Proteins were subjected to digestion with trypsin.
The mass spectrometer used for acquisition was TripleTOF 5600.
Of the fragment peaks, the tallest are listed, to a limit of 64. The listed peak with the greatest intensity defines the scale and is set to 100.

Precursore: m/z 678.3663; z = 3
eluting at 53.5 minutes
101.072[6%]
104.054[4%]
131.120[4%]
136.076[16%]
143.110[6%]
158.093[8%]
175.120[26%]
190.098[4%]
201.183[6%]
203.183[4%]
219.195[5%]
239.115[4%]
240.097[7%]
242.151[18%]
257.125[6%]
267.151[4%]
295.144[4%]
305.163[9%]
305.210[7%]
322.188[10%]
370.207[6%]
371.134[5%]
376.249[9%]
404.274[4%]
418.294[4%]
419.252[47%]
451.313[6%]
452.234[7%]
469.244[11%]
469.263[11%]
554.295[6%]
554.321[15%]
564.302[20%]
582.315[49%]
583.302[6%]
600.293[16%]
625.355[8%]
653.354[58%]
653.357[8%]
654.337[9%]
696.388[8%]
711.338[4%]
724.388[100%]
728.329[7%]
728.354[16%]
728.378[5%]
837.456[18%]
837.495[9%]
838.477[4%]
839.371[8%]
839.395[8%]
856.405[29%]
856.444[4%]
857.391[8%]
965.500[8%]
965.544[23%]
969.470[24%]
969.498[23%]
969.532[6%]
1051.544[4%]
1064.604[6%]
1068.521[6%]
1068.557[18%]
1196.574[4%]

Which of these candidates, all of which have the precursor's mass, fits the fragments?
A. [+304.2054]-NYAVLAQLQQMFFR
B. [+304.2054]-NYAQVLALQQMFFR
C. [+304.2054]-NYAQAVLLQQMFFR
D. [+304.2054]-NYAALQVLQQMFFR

Final answer: D, [+304.2054]-NYAALQVLQQMFFR. b and y ion matches: 11 for A, 11 for B, 11 for C and 14 for D.

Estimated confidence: very high
Annotation:
175.120	y1
322.188	y2
469.263	y3
600.293	y4
728.354	y5
856.405	y6
969.498	y7
1068.557	y8
419.252	b1
582.315	b2
653.357	b3
724.388	b4
965.544	b6
1064.604	b7
158.093	y1-NH3
305.163	y2-NH3
452.234	y3-NH3
711.338	y5-NH3
839.395	y6-NH3
1051.544	y8-NH3
564.302	b2-H2O
554.321	a2
625.355	a3
242.151	int(LQ)
257.125	int(QQ)
267.151	int(FF-CO)
295.144	int(FF)
370.207	int(LQQ)
101.072	Q immonium
104.054	M immonium
136.076	Y immonium
305.210	tag ion